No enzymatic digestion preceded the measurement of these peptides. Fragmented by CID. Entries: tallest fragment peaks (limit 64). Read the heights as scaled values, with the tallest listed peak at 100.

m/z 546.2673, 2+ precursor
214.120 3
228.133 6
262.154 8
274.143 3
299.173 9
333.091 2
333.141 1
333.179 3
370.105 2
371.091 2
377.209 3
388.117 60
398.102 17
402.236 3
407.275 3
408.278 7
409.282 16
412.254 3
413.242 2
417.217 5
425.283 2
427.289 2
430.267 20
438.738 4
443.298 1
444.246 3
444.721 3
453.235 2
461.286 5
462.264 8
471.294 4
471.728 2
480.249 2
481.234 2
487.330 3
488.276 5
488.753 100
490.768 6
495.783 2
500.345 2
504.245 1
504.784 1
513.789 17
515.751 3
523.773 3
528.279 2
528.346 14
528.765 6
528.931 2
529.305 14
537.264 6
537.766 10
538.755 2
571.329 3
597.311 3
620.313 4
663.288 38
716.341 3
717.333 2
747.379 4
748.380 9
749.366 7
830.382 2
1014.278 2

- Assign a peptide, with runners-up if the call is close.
  1. DAREMLNSR, high

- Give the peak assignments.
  {"y8^2": 488.753, "y2": 262.154, "y6": 749.366, "p-18^2": 537.264, "y5": 620.313, "b6": 716.341, "y7-17^2": 444.721, "b7": 830.382, "y7^2": 453.235}

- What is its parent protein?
  Polymerase delta-interacting protein 3 (POLDIP3, Q9BY77), residues 93 to 101.